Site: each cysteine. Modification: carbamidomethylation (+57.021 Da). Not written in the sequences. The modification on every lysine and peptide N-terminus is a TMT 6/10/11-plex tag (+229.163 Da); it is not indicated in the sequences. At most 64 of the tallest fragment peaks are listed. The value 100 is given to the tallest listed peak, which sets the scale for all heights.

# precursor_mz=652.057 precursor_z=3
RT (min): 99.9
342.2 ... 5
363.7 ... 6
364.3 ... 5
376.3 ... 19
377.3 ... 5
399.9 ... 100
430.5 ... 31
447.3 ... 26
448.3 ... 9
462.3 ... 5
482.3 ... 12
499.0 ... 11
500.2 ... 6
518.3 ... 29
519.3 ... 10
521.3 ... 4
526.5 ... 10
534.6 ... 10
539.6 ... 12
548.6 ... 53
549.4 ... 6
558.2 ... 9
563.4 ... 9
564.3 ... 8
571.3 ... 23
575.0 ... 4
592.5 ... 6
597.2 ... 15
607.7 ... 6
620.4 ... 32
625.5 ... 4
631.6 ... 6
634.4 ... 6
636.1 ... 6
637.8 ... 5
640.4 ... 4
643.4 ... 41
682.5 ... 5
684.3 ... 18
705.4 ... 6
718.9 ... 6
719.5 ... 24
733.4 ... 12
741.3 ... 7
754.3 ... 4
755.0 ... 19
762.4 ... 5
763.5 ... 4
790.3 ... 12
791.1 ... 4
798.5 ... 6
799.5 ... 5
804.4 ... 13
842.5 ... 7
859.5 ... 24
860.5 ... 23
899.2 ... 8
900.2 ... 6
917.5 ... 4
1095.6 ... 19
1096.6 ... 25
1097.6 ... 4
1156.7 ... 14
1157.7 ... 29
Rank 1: LRPSDPTVPLMAAK
Estimated confidence: very high
Alternatives: none
Chemical formula: C82[13C]8H154N20[15N]2O23S; Calculated mass: 1953.1487 Da; Bonds covered: 7 of 13; Source protein: Tetratricopeptide repeat protein 7A (TTC7A, Q9ULT0); Position in protein: 443-456; Order not fixed by the main ion series: L1-D5, P6-T7, L10-M11
Matched peaks: 376.3 y(1), 447.3 y(2), 518.3 y(3), 762.4 y(5), 859.5 y(6), 430.5 y(6) 2+, 1156.7 y(9), 798.5 b(5), 399.9 b(5) 2+, 499.0 b(7) 2+, 1095.6 b(8), 548.6 b(8) 2+, 597.2 b(9) 2+, 754.3 b(12) 2+, 790.3 b(13) 2+, 842.5 y(6)-NH3, 482.3 b(2)-NH3, 377.3 y(1) isotope, 519.3 y(3) isotope

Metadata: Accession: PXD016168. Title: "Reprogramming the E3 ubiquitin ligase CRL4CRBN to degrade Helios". The sample was sourced from Homo sapiens. The sample: run type: fraction series; strain: Jurkat; material: cells; health: T-cell acute lymphoblastic leukemia cell line; time: 4 hours; tmt channels: vehicle (DMSO) x3, ALV1 1 µM, ALV2 1 µM; fraction: 3. For digestion, trypsin was used. The spectra come from Orbitrap Fusion Lumos, and fragmentation was by CID. Expect fragment mass errors of up to 0.5 m/z.